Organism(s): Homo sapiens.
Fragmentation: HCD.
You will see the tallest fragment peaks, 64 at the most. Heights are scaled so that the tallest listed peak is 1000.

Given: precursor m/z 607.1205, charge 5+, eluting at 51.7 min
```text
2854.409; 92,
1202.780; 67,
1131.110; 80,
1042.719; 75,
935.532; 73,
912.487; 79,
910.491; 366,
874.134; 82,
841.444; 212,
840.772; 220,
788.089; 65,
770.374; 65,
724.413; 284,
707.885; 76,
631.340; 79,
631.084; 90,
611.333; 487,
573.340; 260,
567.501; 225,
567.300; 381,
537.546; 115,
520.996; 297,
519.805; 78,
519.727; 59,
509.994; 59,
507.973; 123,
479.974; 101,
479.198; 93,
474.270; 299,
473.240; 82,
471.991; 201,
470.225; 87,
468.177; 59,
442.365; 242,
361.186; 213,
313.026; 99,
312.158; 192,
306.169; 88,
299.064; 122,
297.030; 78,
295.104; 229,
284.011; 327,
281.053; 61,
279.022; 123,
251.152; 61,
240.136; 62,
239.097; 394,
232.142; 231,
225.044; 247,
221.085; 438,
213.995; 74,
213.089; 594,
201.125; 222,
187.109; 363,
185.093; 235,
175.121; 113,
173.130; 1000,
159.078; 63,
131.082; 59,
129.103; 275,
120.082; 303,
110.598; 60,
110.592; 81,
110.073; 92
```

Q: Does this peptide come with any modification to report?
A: Modifications to report: none.

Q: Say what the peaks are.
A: 175.12: y1+ +R, 232.14: y2+ +G, 361.19: y3+ +E, 474.27: y4+ +I, 611.33: y5+ +H, 306.17: y5++, 724.41: y6+ +I, 910.49: y7+ +W, 519.81: y8++ +K, 707.89: y11++ +TQF, 935.53: y15++, 1131.11: y18++ +DFE, 788.09: y19+++ +T, 840.77: y21+++ +SA, 201.13: b2+ +SL, 173.13: a2+, 312.16: internal PDV, 470.23: internal PDVSA, 110.07: imm(H), 120.08: imm(F)

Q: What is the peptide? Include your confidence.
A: SLPDVSATDFEKVDLTQFKWIHIEGR (confidence 0.99)

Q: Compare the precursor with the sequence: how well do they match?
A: Calc. m/z 607.1163, error +6.9 ppm.